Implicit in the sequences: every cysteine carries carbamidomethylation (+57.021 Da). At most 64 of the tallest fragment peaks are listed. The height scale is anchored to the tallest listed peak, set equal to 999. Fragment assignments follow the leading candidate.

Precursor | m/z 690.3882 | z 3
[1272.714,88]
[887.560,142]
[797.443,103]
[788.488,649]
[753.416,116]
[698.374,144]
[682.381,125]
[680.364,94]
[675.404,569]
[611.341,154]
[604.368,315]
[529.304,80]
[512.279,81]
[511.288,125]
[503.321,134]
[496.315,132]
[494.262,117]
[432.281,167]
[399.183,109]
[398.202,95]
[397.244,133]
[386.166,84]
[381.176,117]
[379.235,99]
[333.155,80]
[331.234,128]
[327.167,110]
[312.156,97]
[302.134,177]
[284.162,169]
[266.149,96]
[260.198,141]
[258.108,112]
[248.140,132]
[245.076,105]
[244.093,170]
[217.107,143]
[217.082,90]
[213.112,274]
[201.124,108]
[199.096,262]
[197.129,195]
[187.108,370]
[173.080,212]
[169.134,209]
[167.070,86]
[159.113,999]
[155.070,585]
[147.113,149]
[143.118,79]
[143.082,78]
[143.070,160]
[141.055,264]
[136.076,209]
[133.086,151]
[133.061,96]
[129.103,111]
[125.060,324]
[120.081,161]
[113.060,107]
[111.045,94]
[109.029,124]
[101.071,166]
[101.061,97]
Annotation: 147.113 -> y1 +K, 260.198 -> y2 +L, 331.234 -> y3 +A, 432.281 -> y4 +T, 503.321 -> y5 +A, 604.368 -> y6 +T, 675.404 -> y7 +A, 788.488 -> y8 +I, 887.560 -> y9 +V, 1272.714 -> y13, 187.108 -> b2 +SV, 302.134 -> b3 +D, 399.183 -> b4 +P, 698.374 -> b7 +VSL, 797.443 -> b8 +V, 129.103 -> y1-H2O, 381.176 -> b4-H2O, 680.364 -> b7-H2O, 159.113 -> a2, 143.082 -> int. AA, 169.134 -> int. PV-CO, 197.129 -> int. PV, 201.124 -> int. SL, 244.093 -> int. DQ, 258.108 -> int. AAD, 266.149 -> int. PVS-H2O, 284.162 -> int. PVS, 312.156 -> int. VDP, 386.166 -> int. AADQ, 397.244 -> int. PVSL, 496.315 -> int. PVSLV, 101.071 -> immonium Q
Potential peptides: {"SVDPVSLVAADQVIATATALK": "99%"}
Elemental formula: C91H157N23O31
Theoretical neutral mass: 2068.1416 Da
Matched intensity: 57%
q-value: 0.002
Cleavage: one end was not made by the enzyme

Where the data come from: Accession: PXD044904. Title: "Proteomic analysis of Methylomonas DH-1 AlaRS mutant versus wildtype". Taxonomy: Methylomonas sp. Experimental condition: strain: DH-1; material: cells; medium: nitrate mineral salts medium with 20% methane. Protein cleavage by trypsin. Fragmentation: HCD; instrument: Q Exactive Plus.